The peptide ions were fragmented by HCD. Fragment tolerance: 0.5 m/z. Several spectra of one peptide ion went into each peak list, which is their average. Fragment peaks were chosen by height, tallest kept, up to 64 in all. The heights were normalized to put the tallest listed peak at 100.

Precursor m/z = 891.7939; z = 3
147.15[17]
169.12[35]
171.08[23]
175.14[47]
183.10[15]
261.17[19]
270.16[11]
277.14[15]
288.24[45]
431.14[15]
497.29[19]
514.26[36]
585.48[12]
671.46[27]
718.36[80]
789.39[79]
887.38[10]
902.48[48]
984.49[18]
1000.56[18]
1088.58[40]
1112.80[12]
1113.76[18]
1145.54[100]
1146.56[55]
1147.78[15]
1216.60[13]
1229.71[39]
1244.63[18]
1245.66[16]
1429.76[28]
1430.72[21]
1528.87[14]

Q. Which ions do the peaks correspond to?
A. 175.14 = y1 +R, 288.24 = y2 +I, 514.26 = y4 +PE, 718.36 = y6 +FG, 789.39 = y7 +A, 902.48 = y8 +I, 1088.58 = y10 +GE, 1145.54 = y11 +G, 1244.63 = y12 +V, 1000.56 = y19(2+), 1216.60 = y23(2+), 171.08 = b2 +GL, 984.49 = b9, 1229.71 = b12 +TGS, 1429.76 = b14 +EA, 1528.87 = b15 +V, 270.16 = y2-H2O, 497.29 = y4-NH3, 1146.56 = y11+i, 1245.66 = y12+i, 1430.72 = b14+i

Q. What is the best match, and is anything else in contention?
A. GLAVVHPYFTGSEAVGGEIAFGPEIR 0.99

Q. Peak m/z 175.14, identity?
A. m/z 175.14 corresponds to y1, i.e. the last residue (R), charge 1+.

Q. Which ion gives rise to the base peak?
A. m/z 1145.54 is y11: the last 11 residues (GGEIAFGPEIR), charge 1+.

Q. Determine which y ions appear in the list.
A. y1, y2, y4, y6, y7, y8, y10, y11, y12, y19 and y23.

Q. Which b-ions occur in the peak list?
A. b2, b9, b12, b14 and b15.